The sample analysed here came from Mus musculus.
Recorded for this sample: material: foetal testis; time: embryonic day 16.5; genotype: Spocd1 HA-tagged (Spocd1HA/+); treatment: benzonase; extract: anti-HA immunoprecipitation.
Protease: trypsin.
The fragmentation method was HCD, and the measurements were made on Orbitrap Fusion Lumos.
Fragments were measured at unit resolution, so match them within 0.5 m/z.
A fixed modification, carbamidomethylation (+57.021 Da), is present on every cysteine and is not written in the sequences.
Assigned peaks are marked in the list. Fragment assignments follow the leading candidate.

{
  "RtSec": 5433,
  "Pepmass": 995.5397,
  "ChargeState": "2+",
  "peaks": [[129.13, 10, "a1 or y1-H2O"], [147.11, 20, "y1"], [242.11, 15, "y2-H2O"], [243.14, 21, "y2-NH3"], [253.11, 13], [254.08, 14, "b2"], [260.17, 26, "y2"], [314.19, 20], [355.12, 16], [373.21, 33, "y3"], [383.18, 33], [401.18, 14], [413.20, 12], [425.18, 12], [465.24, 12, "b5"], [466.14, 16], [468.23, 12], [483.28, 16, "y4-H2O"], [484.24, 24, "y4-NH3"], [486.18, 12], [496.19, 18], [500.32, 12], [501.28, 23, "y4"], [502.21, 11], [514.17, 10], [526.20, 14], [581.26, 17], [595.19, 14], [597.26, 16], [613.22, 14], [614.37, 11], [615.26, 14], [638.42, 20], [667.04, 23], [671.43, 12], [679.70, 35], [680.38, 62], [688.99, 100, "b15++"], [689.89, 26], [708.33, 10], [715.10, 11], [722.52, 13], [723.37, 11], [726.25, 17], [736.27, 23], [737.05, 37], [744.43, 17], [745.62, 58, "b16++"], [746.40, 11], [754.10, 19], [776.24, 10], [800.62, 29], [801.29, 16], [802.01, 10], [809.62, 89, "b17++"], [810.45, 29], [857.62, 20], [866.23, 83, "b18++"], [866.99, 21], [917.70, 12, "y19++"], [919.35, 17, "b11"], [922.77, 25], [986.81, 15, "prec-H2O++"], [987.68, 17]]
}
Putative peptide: RPPGGPGGGGELENTLQLIK
Confidence: 99%
Could also be: none
Calculated mass: 1989.0643 Da; Precursor mass error: +0.3 ppm; Intensity explained: 41%; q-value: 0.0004; Species: Mus musculus; Measured neutral mass: 1989.065 Da; Stretches of unproven order: P3-G5, P6-E11, L12-T15